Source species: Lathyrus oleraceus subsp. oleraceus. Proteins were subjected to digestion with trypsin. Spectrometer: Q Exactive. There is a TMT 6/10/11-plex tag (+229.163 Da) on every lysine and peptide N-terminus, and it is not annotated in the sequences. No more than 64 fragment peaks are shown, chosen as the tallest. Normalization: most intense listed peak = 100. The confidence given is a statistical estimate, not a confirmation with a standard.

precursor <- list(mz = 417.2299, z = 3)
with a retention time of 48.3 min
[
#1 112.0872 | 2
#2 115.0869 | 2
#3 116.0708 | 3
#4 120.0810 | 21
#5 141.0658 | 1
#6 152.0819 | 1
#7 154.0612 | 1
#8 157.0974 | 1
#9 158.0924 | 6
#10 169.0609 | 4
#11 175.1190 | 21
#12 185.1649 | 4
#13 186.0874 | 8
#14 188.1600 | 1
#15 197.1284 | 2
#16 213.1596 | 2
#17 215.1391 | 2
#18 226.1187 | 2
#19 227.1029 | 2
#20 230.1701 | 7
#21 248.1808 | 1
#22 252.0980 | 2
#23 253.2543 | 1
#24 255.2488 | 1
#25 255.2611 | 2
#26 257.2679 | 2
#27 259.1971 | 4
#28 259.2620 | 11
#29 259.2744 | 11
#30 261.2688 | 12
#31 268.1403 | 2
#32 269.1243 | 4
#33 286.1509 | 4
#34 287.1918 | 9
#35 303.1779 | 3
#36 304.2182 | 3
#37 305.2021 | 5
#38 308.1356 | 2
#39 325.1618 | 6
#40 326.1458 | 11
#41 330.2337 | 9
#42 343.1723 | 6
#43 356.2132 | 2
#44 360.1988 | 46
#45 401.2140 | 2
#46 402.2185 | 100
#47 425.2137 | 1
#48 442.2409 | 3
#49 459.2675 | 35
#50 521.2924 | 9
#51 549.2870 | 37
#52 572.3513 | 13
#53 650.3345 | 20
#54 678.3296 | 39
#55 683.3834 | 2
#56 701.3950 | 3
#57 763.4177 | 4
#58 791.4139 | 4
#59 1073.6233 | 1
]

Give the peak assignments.
imm. R-NH3 (112.0872), imm. F (120.0810), VG internal (157.0974), y1-NH3 (158.0924), y1 (175.1190), LV-CO internal (185.1649), GQ internal (186.0874), LV internal (213.1596), cleaved tag (230.1701), a1 (259.1971), y2-NH3 (286.1509), b1 (287.1918), y2 (303.1779), y3-NH3 (343.1723), y3 (360.1988), b2 (402.2185), y4-NH3 (442.2409), y4 (459.2675), a3 (521.2924), b3 (549.2870), y5 (572.3513), a4 (650.3345), b4 (678.3296), y6-H2O (683.3834), y6 (701.3950), a5 (763.4177), b5 (791.4139)

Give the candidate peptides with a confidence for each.
GDFELVGQR, 99%

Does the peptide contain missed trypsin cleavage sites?
None present.

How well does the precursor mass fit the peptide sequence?
The deviation from the calculated m/z of 417.2295 is +1.1 ppm.